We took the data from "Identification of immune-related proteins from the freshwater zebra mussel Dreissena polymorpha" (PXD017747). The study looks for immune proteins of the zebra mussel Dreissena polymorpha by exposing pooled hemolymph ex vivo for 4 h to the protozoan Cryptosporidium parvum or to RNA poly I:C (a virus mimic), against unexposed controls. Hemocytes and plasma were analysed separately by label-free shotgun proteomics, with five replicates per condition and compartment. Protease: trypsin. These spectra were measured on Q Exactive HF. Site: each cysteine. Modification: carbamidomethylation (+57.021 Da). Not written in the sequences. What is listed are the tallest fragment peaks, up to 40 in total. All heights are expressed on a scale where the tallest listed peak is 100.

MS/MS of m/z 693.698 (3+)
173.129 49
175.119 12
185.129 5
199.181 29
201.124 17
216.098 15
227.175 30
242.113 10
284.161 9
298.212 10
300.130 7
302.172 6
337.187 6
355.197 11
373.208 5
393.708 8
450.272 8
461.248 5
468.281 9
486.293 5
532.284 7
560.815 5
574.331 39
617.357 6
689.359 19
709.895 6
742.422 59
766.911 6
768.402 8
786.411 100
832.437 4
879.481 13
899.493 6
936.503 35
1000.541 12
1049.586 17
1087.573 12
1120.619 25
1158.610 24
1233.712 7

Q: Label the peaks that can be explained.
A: 175.119: y1 +R, 461.248: y5, 532.284: y6 +A, 742.422: y8 +PL, 879.481: y9 +H, 936.503: y10 +G, 1049.586: y11 +L, 1120.619: y12 +A, 560.815: y12++, 1233.712: y13 +I, 617.357: y13++, 709.895: y16++ +GGA, 832.437: y18++ +MN, 201.124: b2 +SI, 302.172: b3 +T, 284.161: b3-H2O, 173.129: a2, 185.129: internal-AI, 216.098: internal-TN, 298.212: internal-IAL, 300.130: internal-NGGA

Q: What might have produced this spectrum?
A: SITNMNGGAIALGHPLAASGAR [confident]

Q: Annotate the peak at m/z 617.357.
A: The identity of the m/z 617.357 peak is y13++: the last 13 residues (IALGHPLAASGAR), charge 2+.